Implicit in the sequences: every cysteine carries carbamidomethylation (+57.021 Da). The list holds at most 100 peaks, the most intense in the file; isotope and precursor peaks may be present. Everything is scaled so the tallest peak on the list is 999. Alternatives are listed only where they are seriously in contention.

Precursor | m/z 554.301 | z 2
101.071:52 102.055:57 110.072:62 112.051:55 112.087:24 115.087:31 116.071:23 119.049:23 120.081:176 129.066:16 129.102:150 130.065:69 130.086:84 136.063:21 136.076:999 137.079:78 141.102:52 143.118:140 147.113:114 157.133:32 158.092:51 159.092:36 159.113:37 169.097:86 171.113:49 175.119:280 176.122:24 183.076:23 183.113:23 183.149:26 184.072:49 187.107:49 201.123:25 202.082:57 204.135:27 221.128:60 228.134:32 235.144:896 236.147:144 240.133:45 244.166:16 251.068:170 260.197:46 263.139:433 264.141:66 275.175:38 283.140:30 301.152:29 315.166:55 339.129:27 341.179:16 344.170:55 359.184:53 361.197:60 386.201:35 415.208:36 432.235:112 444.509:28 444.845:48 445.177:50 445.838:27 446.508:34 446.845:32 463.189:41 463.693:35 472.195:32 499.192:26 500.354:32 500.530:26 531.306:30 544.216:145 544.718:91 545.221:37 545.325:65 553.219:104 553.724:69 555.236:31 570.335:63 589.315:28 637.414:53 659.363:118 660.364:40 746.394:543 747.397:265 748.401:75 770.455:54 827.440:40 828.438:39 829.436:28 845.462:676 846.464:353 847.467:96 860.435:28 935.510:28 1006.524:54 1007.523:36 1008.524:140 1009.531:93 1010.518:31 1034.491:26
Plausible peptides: {"VYVSNLAWR": "99%"}
Modifications: none; Formula: C52H78N14O13; Share of listed intensity explained: 65%; Bond coverage: 7 of 8; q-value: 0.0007; Species: Chlorella vulgaris; Residues the ladder does not order: N5-L6
Interpreted peaks: 175.119 -> y1 +R, 361.197 -> y2 +W, 432.235 -> y3 +A, 659.363 -> y5 +NL, 746.394 -> y6 +S, 845.462 -> y7 +V, 1008.524 -> y8 +Y, 263.139 -> b2 +VY, 158.092 -> y1-NH3, 344.170 -> y2-NH3, 415.208 -> y3-NH3, 235.144 -> a2, 159.113 -> int. VS-CO, 169.097 -> int. VS-H2O, 184.072 -> int. SN-H2O, 187.107 -> int. VS, 202.082 -> int. SN, 228.134 -> int. NL, 283.140 -> int. VSN-H2O, 301.152 -> int. VSN, 315.166 -> int. SNL, 386.201 -> int. SNLA, 112.087 -> R-NH3 immonium, 136.076 -> Y immonium, 159.092 -> W immonium, 137.079 -> Y immonium M+1, 176.122 -> y1 M+1, 236.147 -> a2 M+1, 264.141 -> b2 M+1, 660.364 -> y5 M+1, 747.397 -> y6 M+1, 748.401 -> y6 M+2, 846.464 -> y7 M+1, 847.467 -> y7 M+2, 1009.531 -> y8 M+1

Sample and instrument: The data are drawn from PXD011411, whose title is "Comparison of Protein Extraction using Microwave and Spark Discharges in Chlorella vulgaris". Taxon: Chlorella vulgaris. The study compares protein extraction from the green alga Chlorella vulgaris by classical microwave treatment and by a self-developed spark discharge (plasma), and looks at protein modifications to judge which method is gentler. Proteins were recovered from the supernatant and the pellet, processed either directly after treatment or after 2 h incubation on ice. Conditions of this sample: material: whole cells; treatment: spark discharge; extract: pellet; time: directly processed. Peptides were produced with trypsin as the protease. The fragmentation method was HCD, and the measurements were made on Q Exactive.